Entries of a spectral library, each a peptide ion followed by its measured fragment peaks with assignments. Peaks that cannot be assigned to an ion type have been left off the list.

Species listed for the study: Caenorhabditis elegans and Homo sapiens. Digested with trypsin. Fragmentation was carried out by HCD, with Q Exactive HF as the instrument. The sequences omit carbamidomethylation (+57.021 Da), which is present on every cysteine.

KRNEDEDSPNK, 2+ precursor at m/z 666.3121
129.10; 9800 y1-18
130.09; 1850 y1-17
147.11; 3995 y1
212.10; 3495 internal-PN
261.16; 2087 y2
341.18; 3335 y3-17
358.21; 6565 y3
427.23; 1607 y4-18
445.24; 8663 y4
643.32; 4042 b5
657.80; 2105 precursor-17(2+)
887.39; 9999 b7
956.41; 1876 b8-18
974.43; 4356 b8
1185.50; 1804 b10
1186.50; 2221 y10-17
Match probability: 0.99

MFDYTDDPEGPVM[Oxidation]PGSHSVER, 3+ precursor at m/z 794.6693
175.12; 1788 y1
199.11; 549 internal-PE-28
227.10; 932 internal-PE
251.12; 5522 a2
254.15; 534 internal-GPV
263.10; 732 internal-FD
284.13; 940 internal-PEG
332.11; 973 internal-TDD
344.16; 778 internal-PVM[Oxidation]
362.13; 497 internal-DYT-18
380.15; 663 internal-DYT
394.14; 3986 b3
401.19; 560 internal-GPVM[Oxidation]
480.24; 531 internal-PEGPV
490.26; 933 y4
495.17; 556 internal-DYTD
634.81; 839 y12(2+)
714.35; 579 y6
715.85; 1108 y14-64(2+)
747.85; 2357 y14(2+)
771.38; 776 y7
868.43; 9999 y8
951.46; 1550 y9-64
1015.46; 1250 y9
1147.58; 889 y11-64
1204.60; 1256 y12-64
1211.57; 711 y11
1268.60; 959 y12
Match probability: 0.99